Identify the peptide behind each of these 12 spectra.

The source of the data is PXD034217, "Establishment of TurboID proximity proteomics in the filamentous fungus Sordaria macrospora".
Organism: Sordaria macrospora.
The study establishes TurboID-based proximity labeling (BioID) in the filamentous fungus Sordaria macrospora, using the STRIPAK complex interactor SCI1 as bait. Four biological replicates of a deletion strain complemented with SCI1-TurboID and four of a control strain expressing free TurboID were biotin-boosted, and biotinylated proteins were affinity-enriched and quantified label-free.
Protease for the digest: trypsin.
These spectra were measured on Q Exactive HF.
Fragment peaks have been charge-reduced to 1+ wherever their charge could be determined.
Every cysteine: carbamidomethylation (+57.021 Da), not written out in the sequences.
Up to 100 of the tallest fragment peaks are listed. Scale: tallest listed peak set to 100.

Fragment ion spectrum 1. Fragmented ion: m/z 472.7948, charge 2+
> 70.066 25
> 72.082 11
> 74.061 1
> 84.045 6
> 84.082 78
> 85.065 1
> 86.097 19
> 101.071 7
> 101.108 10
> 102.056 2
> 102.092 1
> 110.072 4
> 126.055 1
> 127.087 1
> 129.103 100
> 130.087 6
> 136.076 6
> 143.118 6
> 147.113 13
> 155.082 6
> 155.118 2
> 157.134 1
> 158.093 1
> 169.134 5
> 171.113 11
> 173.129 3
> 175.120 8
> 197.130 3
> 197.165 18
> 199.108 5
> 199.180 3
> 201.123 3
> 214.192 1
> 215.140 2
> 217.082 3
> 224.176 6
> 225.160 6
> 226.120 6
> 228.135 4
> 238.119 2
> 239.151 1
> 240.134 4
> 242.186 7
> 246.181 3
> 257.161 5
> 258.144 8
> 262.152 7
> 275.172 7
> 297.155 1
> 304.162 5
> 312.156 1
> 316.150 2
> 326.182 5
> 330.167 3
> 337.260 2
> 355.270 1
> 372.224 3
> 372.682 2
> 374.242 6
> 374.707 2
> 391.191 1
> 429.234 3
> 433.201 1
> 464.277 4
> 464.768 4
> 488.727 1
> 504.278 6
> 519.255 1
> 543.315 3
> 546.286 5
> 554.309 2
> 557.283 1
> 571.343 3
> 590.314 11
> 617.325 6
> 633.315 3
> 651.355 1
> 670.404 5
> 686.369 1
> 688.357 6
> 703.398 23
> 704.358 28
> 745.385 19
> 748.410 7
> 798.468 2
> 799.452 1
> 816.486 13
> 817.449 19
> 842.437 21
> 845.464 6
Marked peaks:
147.113  y1+ +K
275.172  y2+ +Q
374.242  y3+ +V
590.314  y5+ +SE
703.398  y6+ +L
816.486  y7+ +L
242.186  b2+ +KL
355.270  b3+ +L
571.343  b5+ +SE
670.404  b6+ +V
798.468  b7+ +Q
129.103  y1-H2O+
130.087  y1-NH3+
257.161  y2-H2O+
258.144  y2-NH3+
686.369  y6-NH3+
799.452  y7-NH3+
224.176  b2-H2O+
225.160  b2-NH3+
337.260  b3-H2O+
554.309  b5-NH3+
101.108  a1+
214.192  a2+
464.277  parent-NH3++
312.156  internal LSE-H2O
316.150  internal SEV
330.167  internal LSE
429.234  internal LSEV
72.082  imm(V)
84.045  imm(E-H2O)
84.082  imm(K-NH3)
86.097  imm(L/I)
101.071  imm(Q)
102.056  imm(E)
Peptide matches:
1. KLLSEVQK (highly likely, 90%)
PTMs: none; Backbone bonds with an ion: 6 of 7

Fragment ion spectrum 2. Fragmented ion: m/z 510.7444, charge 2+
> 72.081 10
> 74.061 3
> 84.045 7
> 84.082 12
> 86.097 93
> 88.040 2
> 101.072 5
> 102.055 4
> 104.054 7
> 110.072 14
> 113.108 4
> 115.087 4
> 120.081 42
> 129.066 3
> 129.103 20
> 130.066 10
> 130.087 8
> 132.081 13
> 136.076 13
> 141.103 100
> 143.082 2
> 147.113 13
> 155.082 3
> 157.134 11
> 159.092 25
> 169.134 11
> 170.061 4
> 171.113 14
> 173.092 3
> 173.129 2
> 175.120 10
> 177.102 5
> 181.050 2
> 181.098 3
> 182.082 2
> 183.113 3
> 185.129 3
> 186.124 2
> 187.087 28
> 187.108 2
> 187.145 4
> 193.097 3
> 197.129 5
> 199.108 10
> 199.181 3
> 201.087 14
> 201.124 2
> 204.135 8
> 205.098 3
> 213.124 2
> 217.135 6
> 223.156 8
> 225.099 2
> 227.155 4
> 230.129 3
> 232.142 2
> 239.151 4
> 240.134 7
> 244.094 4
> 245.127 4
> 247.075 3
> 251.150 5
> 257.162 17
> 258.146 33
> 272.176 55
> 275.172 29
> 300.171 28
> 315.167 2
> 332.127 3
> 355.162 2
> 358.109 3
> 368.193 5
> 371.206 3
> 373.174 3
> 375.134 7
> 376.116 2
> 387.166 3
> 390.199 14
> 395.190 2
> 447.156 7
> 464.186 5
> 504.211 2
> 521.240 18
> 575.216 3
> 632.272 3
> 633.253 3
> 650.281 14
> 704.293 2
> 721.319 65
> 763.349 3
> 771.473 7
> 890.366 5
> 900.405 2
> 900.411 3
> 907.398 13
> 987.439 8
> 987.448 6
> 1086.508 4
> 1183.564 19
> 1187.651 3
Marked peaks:
147.113  y1+ +K
275.172  y2+ +Q
390.199  y3+ +D
521.240  y4+ +M
650.281  y5+ +E
721.319  y6+ +A
907.398  y7+ +W
300.171  b2+ +LW
371.206  b3+ +A
129.103  y1-H2O+
130.087  y1-NH3+
257.162  y2-H2O+
258.146  y2-NH3+
373.174  y3-NH3+
504.211  y4-NH3+
632.272  y5-H2O+
633.253  y5-NH3+
704.293  y6-NH3+
890.366  y7-NH3+
272.176  a2+
173.092  internal AE-CO
201.087  internal AE
244.094  internal DQ
247.075  internal MD
332.127  internal AEM
358.109  internal EMD-H2O
375.134  internal MDQ
376.116  internal EMD
387.166  internal WAE
447.156  internal AEMD
84.045  imm(E-H2O)
84.082  imm(K-NH3)
86.097  imm(L/I)
88.040  imm(D)
101.072  imm(Q)
102.055  imm(E)
104.054  imm(M)
159.092  imm(W)
Peptide matches:
1. LWAEMDQK (almost certain, 99%)
PTMs: none; Backbone bonds with an ion: 7 of 7

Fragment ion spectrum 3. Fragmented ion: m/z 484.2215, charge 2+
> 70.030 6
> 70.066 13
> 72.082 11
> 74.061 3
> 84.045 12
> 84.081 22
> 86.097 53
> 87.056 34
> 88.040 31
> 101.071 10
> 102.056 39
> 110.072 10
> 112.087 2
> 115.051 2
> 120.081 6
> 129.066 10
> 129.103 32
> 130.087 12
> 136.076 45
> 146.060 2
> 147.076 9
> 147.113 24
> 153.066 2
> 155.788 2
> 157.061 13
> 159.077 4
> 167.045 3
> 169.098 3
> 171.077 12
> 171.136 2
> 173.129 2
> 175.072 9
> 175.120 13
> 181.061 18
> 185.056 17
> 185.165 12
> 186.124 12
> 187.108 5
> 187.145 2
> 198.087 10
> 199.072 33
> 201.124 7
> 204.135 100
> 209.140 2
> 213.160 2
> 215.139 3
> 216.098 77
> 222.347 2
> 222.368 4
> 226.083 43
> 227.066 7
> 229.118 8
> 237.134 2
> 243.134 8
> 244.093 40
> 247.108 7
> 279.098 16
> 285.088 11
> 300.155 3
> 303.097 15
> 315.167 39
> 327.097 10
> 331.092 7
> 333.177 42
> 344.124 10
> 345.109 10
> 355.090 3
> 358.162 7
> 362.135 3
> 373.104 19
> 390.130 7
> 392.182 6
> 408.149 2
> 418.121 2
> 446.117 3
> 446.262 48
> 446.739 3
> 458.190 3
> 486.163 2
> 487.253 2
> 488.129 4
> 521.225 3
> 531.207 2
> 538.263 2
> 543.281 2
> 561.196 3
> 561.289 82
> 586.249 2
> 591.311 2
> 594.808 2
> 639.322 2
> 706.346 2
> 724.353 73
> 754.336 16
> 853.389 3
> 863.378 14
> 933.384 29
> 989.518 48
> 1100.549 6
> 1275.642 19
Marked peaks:
147.113  y1+ +K
204.135  y2+ +G
333.177  y3+ +E
446.262  y4+ +L
561.289  y5+ +D
724.353  y6+ +Y
853.389  y7+ +E
244.093  b2+ +NE
129.103  y1-H2O+
130.087  y1-NH3+
186.124  y2-H2O+
187.108  y2-NH3+
315.167  y3-H2O+
543.281  y5-H2O+
706.346  y6-H2O+
226.083  b2-H2O+
227.066  b2-NH3+
390.130  b3-NH3+
87.056  a1+
216.098  a2+
201.124  internal DL-CO
215.139  internal LE-CO
229.118  internal DL
243.134  internal LE
279.098  internal YD
300.155  internal LEG
358.162  internal DLE
392.182  internal YDL
521.225  internal EYDL
84.045  imm(E-H2O)
84.081  imm(K-NH3)
86.097  imm(L/I)
88.040  imm(D)
102.056  imm(E)
136.076  imm(Y)
Peptide matches:
1. NEYDLEGK (almost certain, 99%)
PTMs: none; Backbone bonds with an ion: 7 of 7

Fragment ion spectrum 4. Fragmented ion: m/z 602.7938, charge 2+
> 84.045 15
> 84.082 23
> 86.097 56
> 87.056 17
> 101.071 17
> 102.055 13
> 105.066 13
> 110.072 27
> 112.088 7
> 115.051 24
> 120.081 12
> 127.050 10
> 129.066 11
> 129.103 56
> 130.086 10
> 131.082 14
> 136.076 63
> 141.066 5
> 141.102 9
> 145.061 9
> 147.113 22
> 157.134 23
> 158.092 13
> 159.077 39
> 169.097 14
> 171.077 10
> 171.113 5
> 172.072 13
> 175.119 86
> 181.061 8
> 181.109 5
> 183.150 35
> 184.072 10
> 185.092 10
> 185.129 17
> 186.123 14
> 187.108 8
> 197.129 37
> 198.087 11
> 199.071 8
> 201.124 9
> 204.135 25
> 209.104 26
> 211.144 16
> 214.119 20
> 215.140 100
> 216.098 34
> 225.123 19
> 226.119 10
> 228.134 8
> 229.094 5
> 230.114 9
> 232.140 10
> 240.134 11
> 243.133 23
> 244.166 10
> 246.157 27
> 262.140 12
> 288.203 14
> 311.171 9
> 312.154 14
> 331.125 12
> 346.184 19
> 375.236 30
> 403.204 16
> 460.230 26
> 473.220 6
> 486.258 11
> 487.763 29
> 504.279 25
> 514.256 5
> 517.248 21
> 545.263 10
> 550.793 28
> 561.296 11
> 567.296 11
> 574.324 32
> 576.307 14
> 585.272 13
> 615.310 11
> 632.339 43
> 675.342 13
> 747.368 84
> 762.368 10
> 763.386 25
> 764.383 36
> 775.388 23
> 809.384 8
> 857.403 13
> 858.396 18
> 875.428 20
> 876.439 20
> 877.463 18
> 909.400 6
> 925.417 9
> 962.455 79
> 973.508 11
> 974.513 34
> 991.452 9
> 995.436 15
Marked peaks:
175.119  y1+ +R
288.203  y2+ +L
375.236  y3+ +S
504.279  y4+ +E
632.339  y5+ +Q
747.368  y6+ +D
875.428  y7+ +Q
962.455  y8+ +S
243.133  b2+ +EL
158.092  y1-NH3+
615.310  y5-NH3+
857.403  y7-H2O+
858.396  y7-NH3+
473.220  y8-NH3++
225.123  b2-H2O+
312.154  b3-H2O+
102.055  a1+
215.140  a2+
331.125  internal SQD
84.045  imm(E-H2O)
86.097  imm(L/I)
101.071  imm(Q)
112.088  imm(R-NH3)
876.439  y7+ iso1
Peptide matches:
1. ELSQDQESLR (almost certain, 99%)
PTMs: none; Backbone bonds with an ion: 8 of 9

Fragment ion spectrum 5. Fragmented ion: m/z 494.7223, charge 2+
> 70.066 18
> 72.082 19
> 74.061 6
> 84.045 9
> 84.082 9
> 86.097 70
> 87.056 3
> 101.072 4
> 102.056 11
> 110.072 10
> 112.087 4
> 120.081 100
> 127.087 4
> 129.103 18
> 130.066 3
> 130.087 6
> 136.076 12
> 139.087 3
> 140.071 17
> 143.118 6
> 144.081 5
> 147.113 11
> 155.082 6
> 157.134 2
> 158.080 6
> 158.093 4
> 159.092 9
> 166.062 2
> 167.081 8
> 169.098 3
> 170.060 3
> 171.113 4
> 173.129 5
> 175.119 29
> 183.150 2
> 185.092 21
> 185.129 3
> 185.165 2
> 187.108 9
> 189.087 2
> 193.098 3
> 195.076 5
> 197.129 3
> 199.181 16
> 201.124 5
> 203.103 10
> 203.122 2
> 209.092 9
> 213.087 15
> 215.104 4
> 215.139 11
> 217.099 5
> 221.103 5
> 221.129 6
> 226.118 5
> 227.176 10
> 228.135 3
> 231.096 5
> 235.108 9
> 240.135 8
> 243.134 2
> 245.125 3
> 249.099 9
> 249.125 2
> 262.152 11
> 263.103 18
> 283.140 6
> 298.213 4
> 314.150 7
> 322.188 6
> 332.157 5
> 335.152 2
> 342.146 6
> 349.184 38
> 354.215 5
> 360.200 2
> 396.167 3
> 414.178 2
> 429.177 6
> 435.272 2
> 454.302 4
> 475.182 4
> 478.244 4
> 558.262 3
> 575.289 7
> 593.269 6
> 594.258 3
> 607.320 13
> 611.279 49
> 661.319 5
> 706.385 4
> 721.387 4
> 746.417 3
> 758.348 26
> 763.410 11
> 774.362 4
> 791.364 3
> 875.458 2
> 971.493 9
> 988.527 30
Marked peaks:
175.119  y1+ +R
262.152  y2+ +S
349.184  y3+ +S
611.279  y5+ +DF
758.348  y6+ +F
231.096  b2+ +ET
158.093  y1-NH3+
245.125  y2-NH3+
332.157  y3-NH3+
478.244  y4-H2O+
593.269  y5-H2O+
594.258  y5-NH3+
213.087  b2-H2O+
475.182  b4-H2O+
102.056  a1+
203.103  a2+
74.061  imm(T)
84.045  imm(E-H2O)
112.087  imm(R-NH3)
120.081  imm(F)
Peptide matches:
1. ETFDFSSR (almost certain, 98%)
PTMs: none; Backbone bonds with an ion: 5 of 7

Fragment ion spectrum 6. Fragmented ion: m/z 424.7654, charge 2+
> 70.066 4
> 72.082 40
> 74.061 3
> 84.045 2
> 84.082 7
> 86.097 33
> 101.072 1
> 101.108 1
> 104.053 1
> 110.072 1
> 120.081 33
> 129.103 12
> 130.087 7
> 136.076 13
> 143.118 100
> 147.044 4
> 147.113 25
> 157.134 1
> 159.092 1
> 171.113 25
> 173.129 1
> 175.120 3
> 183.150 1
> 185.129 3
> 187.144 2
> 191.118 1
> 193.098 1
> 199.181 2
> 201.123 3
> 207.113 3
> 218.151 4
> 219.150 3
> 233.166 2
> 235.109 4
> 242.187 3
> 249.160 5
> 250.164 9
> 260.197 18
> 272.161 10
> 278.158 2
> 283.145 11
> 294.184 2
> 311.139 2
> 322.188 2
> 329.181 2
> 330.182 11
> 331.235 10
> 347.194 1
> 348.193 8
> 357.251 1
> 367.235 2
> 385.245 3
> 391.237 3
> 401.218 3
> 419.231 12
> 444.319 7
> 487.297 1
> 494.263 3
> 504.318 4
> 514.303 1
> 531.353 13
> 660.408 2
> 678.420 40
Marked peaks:
147.113  y1+ +K
260.197  y2+ +L
331.235  y3+ +A
444.319  y4+ +L
531.353  y5+ +S
678.420  y6+ +F
171.113  b2+ +AV
129.103  y1-H2O+
130.087  y1-NH3+
242.187  y2-H2O+
660.408  y6-H2O+
143.118  a2+
157.134  internal LA-CO
173.129  internal SL-CO
185.129  internal LA
201.123  internal SL
207.113  internal FS-CO
235.109  internal FS
272.161  internal SLA
330.182  internal FSL-H2O
348.193  internal FSL
385.245  internal SLAL
419.231  internal FSLA
72.082  imm(V)
84.082  imm(K-NH3)
86.097  imm(L/I)
101.108  imm(K)
120.081  imm(F)
Peptide matches:
1. AVFSLALK (almost certain, 99%)
PTMs: none; Backbone bonds with an ion: 6 of 7

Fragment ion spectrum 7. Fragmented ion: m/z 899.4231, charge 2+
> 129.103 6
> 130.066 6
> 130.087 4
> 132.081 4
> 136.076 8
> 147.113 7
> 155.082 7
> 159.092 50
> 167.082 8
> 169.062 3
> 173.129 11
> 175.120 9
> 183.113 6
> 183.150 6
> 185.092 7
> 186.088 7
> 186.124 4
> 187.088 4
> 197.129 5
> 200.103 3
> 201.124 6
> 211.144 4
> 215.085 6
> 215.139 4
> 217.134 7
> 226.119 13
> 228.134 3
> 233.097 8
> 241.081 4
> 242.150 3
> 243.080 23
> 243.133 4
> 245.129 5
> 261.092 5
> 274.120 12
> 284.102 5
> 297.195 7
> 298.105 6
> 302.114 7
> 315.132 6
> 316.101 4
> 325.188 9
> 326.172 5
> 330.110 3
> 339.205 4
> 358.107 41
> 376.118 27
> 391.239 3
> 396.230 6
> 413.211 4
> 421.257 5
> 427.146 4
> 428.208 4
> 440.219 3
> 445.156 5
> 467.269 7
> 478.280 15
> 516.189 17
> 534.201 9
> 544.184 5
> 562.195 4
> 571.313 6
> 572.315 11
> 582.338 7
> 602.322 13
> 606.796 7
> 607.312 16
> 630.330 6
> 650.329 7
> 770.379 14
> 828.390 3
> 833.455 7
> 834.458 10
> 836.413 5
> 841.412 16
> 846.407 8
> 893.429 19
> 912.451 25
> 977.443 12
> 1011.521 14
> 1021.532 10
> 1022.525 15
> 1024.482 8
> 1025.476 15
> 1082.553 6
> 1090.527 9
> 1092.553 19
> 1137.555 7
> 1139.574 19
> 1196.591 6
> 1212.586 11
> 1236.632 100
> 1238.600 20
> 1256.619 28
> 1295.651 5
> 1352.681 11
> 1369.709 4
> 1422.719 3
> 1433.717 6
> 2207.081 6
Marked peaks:
147.113  y1+ +K
391.239  y3+ +MI
607.312  y5+ +SE
770.379  y6+ +Y
841.412  y7+ +A
912.451  y8+ +A
1011.521  y9+ +V
1082.553  y10+ +A
1139.574  y11+ +G
1236.632  y12+ +P
1422.719  y13+ +W
261.092  b2+ +EM
376.118  b3+ +D
562.195  b4+ +W
129.103  y1-H2O+
130.087  y1-NH3+
243.080  b2-H2O+
358.107  b3-H2O+
544.184  b4-H2O+
233.097  a2+
534.201  a4+
226.119  internal PGA
228.134  internal GAV
242.150  internal AVA
325.188  internal PGAV
136.076  imm(Y)
159.092  imm(W)
Peptide matches:
1. EMDWPGAVAAYSEMIK (highly likely, 90%)
PTMs: none; Backbone bonds with an ion: 12 of 15

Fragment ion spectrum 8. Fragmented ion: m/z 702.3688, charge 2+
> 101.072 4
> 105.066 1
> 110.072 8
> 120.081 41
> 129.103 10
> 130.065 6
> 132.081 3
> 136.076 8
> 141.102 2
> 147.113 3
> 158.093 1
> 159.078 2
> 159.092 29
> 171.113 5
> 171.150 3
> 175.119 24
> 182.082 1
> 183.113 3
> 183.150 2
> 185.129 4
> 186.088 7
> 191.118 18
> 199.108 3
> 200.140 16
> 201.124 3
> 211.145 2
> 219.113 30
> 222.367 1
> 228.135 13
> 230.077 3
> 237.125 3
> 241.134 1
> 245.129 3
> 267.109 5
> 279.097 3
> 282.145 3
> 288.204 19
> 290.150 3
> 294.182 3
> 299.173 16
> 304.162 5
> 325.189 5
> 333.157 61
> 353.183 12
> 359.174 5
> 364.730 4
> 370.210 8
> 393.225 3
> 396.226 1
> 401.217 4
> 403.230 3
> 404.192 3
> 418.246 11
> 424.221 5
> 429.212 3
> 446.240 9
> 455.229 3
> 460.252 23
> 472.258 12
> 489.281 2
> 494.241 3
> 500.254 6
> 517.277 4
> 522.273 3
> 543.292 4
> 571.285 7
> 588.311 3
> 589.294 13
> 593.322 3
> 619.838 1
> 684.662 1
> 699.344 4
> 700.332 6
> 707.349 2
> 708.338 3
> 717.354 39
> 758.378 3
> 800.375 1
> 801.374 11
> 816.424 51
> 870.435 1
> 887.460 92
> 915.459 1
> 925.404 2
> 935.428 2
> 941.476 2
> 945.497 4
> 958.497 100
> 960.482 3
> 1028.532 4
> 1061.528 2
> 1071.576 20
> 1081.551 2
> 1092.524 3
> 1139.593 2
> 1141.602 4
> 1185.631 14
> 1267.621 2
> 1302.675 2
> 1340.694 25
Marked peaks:
175.119  y1+ +R
304.162  y2+ +E
403.230  y3+ +V
460.252  y4+ +G
589.294  y5+ +E
717.354  y6+ +Q
816.424  y7+ +V
887.460  y8+ +A
958.497  y9+ +A
1071.576  y10+ +L
1185.631  y11+ +N
593.322  y11++
219.113  b2+ +FA
333.157  b3+ +N
446.240  b4+ +L
517.277  b5+ +A
588.311  b6+ +A
158.093  y1-NH3+
699.344  y6-H2O+
700.332  y6-NH3+
870.435  y8-NH3+
941.476  y9-NH3+
429.212  b4-NH3+
500.254  b5-NH3+
571.285  b6-NH3+
191.118  a2+
418.246  a4+
489.281  a5+
171.113  internal AV
185.129  internal LA
186.088  internal AN
200.140  internal NL-CO
228.135  internal NL
299.173  internal ANL
370.210  internal ANLA
101.072  imm(Q)
120.081  imm(F)
Peptide matches:
1. FANLAAVQEGVER (almost certain, 99%)
PTMs: none; Backbone bonds with an ion: 11 of 12

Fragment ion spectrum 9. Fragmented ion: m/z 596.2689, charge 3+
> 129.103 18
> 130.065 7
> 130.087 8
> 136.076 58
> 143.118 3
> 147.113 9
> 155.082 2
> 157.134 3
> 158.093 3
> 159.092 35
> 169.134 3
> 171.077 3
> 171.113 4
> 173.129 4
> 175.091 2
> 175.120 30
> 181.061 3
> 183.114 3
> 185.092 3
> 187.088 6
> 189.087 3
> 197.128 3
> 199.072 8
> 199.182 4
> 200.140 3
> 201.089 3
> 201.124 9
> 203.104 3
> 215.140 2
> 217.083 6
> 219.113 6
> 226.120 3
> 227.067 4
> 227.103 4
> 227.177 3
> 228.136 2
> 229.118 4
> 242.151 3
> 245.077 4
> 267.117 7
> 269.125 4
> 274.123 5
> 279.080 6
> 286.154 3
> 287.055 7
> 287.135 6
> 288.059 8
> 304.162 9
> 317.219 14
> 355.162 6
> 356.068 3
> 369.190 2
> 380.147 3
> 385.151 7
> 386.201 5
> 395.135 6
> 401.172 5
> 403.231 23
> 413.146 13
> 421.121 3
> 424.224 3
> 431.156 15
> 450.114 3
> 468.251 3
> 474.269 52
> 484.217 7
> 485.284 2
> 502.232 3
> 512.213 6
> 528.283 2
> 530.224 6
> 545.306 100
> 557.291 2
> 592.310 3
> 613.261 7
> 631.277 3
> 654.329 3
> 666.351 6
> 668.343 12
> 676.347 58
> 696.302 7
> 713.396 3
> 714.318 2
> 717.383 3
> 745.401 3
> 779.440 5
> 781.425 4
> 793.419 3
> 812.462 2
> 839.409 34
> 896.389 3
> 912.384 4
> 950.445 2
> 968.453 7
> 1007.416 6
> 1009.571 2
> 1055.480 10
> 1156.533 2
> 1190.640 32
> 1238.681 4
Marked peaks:
175.120  y1+ +R
304.162  y2+ +E
403.231  y3+ +V
474.269  y4+ +A
545.306  y5+ +A
676.347  y6+ +M
839.409  y7+ +Y
968.453  y8+ +E
1055.480  y9+ +S
1156.533  y10+ +T
245.077  b2+ +ED
431.156  b3+ +W
530.224  b4+ +V
631.277  b5+ +T
158.093  y1-NH3+
286.154  y2-H2O+
287.135  y2-NH3+
386.201  y3-NH3+
528.283  y5-NH3+
950.445  y8-H2O+
227.067  b2-H2O+
413.146  b3-H2O+
512.213  b4-H2O+
613.261  b5-H2O+
714.318  b6-H2O+
217.083  a2+
502.232  a4+
143.118  internal AV-CO
171.077  internal TS-H2O
171.113  internal AV
173.129  internal VT-CO
183.114  internal VT-H2O
185.092  internal TT-H2O
189.087  internal TS
201.124  internal VT
203.104  internal TT
229.118  internal VE
242.151  internal AAV
274.123  internal MAA
380.147  internal SEY
136.076  imm(Y)
159.092  imm(W)
Peptide matches:
1. EDWVTTSEYMAAVER (almost certain, 99%)
PTMs: none; Backbone bonds with an ion: 13 of 14

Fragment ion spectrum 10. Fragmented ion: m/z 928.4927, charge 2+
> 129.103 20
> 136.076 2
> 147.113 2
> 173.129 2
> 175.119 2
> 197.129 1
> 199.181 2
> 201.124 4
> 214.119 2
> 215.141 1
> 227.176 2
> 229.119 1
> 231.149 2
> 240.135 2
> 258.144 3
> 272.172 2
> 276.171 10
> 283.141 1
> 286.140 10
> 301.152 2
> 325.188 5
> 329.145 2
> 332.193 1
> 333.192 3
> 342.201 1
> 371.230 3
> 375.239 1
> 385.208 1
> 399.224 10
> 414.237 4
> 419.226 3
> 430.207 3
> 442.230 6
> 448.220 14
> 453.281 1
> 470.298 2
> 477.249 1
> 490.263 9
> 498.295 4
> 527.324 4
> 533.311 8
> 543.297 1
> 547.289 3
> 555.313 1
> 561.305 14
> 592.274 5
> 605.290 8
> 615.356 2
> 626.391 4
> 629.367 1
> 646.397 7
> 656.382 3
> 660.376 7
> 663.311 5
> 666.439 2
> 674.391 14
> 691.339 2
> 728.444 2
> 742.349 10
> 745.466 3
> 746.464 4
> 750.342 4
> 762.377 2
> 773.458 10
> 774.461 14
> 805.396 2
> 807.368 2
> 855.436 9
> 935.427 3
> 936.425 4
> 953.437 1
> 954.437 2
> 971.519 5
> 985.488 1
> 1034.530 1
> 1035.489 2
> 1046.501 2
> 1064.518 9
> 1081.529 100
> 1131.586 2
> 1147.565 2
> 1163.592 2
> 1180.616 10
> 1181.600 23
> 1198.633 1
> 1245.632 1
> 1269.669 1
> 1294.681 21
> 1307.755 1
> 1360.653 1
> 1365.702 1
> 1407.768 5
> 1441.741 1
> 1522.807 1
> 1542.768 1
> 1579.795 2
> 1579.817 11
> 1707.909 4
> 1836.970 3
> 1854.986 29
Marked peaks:
175.119  y1+ +R
272.172  y2+ +P
527.324  y5+ +VGV
656.382  y6+ +E
971.519  y9+ +SLD
1198.633  y11+ +NI
1269.669  y12+ +A
1441.741  y14+ +GD
1542.768  y15+ +T
201.124  b2+ +TV
477.249  y9-H2O++
1180.616  y11-H2O+
1181.600  y11-NH3+
173.129  a2+
Peptide matches:
1. TVITGDANISLDEVGVPR (highly likely, 90%)
PTMs: none; Backbone bonds with an ion: 10 of 17

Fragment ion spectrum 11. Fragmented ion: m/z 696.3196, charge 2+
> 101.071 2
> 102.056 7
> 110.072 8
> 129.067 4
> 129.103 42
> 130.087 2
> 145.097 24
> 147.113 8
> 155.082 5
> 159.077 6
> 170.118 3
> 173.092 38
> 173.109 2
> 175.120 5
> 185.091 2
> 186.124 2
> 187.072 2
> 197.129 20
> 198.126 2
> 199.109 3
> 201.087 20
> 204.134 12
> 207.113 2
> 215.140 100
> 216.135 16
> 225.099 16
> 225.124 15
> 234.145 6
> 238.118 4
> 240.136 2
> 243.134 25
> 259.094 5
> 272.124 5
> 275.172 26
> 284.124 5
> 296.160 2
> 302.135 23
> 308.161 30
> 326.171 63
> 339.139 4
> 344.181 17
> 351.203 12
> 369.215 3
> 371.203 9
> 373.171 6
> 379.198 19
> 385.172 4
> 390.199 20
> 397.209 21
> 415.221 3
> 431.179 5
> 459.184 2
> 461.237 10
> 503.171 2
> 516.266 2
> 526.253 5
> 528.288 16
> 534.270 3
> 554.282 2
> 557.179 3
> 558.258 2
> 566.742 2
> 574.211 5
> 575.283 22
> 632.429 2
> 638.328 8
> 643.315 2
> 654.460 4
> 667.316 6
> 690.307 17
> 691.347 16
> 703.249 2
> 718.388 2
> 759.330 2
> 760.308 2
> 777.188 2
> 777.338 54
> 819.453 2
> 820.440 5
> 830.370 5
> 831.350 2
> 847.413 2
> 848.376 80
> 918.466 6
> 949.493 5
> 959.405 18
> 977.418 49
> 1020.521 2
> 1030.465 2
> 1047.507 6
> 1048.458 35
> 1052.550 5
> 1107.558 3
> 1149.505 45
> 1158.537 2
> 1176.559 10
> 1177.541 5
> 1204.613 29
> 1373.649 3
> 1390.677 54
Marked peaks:
147.113  y1+ +K
204.134  y2+ +G
275.172  y3+ +A
390.199  y4+ +D
461.237  y5+ +A
575.283  y6+ +N
690.307  y7+ +D
777.338  y8+ +S
848.376  y9+ +A
977.418  y10+ +E
1048.458  y11+ +A
1149.505  y12+ +T
243.134  b2+ +EI
344.181  b3+ +T
415.221  b4+ +A
129.103  y1-H2O+
130.087  y1-NH3+
186.124  y2-H2O+
373.171  y4-NH3+
558.258  y6-NH3+
759.330  y8-H2O+
760.308  y8-NH3+
830.370  y9-H2O+
831.350  y9-NH3+
959.405  y10-H2O+
566.742  y12-NH3++
225.124  b2-H2O+
326.171  b3-H2O+
397.209  b4-H2O+
526.253  b5-H2O+
102.056  a1+
215.140  a2+
101.071  internal AG-CO
129.067  internal AG
145.097  internal TA-CO
155.082  internal TA-H2O
159.077  internal AS
173.092  internal TA
187.072  internal AD
201.087  internal AE
272.124  internal AEA
284.124  internal TAE-H2O
302.135  internal TAE
Peptide matches:
1. EITAEASDNADAGK (almost certain, 99%)
PTMs: none; Backbone bonds with an ion: 12 of 13

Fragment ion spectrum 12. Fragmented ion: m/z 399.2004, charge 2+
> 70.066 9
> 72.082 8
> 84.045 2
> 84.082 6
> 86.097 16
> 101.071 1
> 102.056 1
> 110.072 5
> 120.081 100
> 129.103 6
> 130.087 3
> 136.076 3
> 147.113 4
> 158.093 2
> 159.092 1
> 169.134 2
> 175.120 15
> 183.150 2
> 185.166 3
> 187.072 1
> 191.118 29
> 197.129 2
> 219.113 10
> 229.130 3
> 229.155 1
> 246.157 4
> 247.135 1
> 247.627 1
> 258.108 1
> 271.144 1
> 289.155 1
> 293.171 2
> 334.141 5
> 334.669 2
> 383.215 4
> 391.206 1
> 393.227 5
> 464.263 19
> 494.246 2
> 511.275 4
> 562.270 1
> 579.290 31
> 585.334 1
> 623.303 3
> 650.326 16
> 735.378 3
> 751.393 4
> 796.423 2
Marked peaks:
175.120  y1+ +R
246.157  y2+ +A
393.227  y3+ +F
464.263  y4+ +A
579.290  y5+ +D
650.326  y6+ +A
219.113  b2+ +FA
334.141  b3+ +D
158.093  y1-NH3+
229.130  y2-NH3+
191.118  a2+
187.072  internal AD
258.108  internal ADA
120.081  imm(F)
Peptide matches:
1. FADAFAR (almost certain, 99%)
PTMs: none; Backbone bonds with an ion: 6 of 6